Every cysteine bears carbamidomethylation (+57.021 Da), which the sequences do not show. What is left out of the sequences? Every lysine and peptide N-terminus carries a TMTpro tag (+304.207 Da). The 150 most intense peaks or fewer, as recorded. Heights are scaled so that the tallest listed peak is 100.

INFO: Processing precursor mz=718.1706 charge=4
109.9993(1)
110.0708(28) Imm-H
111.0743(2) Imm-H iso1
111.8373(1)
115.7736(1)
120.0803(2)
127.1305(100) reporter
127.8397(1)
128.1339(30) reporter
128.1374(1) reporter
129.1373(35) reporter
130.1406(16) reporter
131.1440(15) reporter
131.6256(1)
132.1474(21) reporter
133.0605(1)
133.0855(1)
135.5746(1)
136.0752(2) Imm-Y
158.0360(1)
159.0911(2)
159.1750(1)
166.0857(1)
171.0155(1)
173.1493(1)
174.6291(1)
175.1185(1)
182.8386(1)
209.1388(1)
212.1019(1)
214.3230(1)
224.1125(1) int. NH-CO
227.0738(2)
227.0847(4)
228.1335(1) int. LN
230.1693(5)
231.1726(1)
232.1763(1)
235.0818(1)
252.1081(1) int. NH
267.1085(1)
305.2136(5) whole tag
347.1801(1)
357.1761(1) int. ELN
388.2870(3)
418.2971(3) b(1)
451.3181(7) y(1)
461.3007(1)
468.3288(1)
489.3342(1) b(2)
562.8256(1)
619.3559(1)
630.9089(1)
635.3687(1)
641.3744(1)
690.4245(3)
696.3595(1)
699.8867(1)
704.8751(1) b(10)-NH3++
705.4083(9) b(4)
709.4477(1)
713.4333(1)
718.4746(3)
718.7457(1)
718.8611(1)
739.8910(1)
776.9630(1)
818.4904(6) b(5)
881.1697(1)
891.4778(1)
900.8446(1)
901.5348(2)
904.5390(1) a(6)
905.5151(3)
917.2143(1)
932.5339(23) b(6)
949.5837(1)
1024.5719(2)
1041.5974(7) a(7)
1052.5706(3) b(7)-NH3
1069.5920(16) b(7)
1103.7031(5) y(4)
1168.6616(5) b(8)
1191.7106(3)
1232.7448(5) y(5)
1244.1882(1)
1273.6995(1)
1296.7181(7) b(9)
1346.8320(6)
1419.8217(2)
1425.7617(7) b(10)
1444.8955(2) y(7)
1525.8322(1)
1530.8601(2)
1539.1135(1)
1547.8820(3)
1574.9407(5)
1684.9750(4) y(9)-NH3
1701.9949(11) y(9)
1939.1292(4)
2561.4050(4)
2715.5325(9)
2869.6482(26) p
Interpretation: LASELNHVQEVLEGYKK (prob. 99%)
Molecular formula: C111[13C]21H216N26[15N]6O37
Share of listed intensity explained: 80%
Backbone bonds with an ion: 12 of 16
Residues whose order the peaks leave open: S3-E4, V11-L12, G14-K16

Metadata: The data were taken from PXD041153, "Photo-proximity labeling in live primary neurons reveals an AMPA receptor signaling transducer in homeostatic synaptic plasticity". The biological source of the sample is Rattus norvegicus. Experimental condition: material: primary neurons. Cleavage enzyme: trypsin. Instrument for these spectra: Orbitrap Exploris 480. Note that fragments of known charge are reported as if singly charged.